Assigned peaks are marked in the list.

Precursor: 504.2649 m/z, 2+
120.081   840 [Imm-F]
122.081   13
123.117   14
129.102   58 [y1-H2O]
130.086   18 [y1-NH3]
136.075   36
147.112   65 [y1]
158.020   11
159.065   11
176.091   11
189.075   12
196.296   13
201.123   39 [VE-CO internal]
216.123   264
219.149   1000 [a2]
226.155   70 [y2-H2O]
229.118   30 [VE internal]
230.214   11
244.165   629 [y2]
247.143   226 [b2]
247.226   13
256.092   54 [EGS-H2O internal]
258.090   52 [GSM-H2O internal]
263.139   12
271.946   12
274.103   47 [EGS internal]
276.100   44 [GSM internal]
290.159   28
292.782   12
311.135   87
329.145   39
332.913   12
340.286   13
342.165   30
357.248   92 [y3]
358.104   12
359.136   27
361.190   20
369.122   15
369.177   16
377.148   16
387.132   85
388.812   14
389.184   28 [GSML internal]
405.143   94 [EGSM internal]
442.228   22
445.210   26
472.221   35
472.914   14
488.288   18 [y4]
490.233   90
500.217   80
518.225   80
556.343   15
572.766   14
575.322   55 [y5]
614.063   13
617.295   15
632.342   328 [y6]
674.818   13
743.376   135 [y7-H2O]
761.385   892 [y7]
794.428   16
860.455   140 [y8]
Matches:
* FVEGSMLPK (high, 99%)
Formula: C46H74N10O13S
From protein: Carbamate kinase (arcC, A0A1K9CZ43)
Species: Staphylococcus aureus
Observed mass: 1006.515 Da
Order taken from the database: none

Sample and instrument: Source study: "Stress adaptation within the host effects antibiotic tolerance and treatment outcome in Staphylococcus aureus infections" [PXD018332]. The sample is from Staphylococcus aureus. The study asks how host-mediated stress (acidic pH, neutrophils, murine abscesses) and antibiotic treatment promote antibiotic-tolerant persisters in Staphylococcus aureus. Proteomics of insoluble protein fractions was used to link protein aggregation with dormancy and regrowth. Sample conditions: extract: insoluble protein fraction, trypsin digest. Protease for the digest: trypsin. For these measurements the instrument was Q Exactive.